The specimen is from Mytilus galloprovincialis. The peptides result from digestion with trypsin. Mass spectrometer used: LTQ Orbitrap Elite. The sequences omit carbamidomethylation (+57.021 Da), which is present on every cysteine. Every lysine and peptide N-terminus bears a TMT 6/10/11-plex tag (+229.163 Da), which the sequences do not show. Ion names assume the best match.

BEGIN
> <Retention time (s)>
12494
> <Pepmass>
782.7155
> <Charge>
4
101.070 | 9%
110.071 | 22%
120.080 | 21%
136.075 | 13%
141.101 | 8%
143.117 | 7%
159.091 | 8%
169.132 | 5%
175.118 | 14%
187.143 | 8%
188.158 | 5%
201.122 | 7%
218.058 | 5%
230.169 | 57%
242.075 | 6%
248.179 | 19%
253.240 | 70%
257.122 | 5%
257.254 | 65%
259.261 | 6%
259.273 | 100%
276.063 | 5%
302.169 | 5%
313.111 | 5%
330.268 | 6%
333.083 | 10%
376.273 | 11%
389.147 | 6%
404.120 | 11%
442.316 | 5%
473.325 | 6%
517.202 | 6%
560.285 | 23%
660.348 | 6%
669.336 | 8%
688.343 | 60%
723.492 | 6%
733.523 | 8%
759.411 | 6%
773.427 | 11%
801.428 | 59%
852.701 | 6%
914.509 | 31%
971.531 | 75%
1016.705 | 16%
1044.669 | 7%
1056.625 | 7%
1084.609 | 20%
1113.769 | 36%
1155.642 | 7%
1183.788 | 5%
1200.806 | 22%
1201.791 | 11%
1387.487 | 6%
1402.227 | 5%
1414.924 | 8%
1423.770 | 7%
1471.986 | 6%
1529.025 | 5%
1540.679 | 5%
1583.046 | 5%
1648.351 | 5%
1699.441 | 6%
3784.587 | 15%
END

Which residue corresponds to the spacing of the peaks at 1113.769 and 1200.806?
The gap equals 87.037 and corresponds to serine (S), which has a residue mass of 87.032.

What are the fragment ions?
{"376.27": "y1", "733.52": "y2", "1016.71": "y5", "1113.77": "y6", "1200.81": "y7", "1414.92": "y9", "560.29": "b3", "688.34": "b4", "801.43": "b5", "914.51": "b6", "971.53": "b7", "1084.61": "b8", "1155.64": "b9", "1183.79": "y7-NH3", "660.35": "a4", "773.43": "a5", "1056.63": "a8", "302.17": "internal TIS", "333.08": "internal GCD", "389.15": "internal CDL", "404.12": "internal AGCD", "101.07": "imm(Q)", "230.17": "intact tag"}

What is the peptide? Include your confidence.
NTDQILGLAGCDLLTISPGLLKK
Probability correct: 0.99